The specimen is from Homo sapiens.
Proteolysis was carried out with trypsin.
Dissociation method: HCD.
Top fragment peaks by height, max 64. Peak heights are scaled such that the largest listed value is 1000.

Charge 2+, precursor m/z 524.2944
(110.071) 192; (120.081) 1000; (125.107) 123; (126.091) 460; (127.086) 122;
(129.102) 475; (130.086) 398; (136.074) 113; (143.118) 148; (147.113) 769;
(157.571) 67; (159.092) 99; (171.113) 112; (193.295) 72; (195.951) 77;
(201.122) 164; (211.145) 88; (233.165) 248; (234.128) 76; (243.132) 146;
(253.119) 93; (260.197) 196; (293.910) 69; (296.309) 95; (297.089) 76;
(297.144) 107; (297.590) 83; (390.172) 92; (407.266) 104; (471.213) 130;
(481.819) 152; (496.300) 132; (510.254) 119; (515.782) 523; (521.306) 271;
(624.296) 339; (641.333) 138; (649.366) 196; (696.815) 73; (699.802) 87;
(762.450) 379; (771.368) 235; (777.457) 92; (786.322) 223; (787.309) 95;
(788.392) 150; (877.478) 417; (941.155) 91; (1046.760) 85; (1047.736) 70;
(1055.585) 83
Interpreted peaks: F immonium at 120.081; y1 at 147.113; p-NH3^2+ at 515.782; y1-H2O at 129.102; y7 at 877.478; y1-NH3 at 130.086; y6 at 762.450; b5-NH3 at 624.296; y4 at 521.306; b6-NH3 at 771.368; y5 at 649.366; y2 at 260.197; b6 at 788.392; a1 at 143.118; b4-NH3 at 510.254; b1 at 171.113; y3 at 407.266
Candidates, best first:
  (ac)-KDLQNFLK (99%)
PTMs: acetylation on the N-terminus
Mass error: -1.7 ppm
Bond coverage: 7 of 7
Organism: Homo sapiens
Precursor neutral mass: 1046.574 Da
Stretches of unproven order: none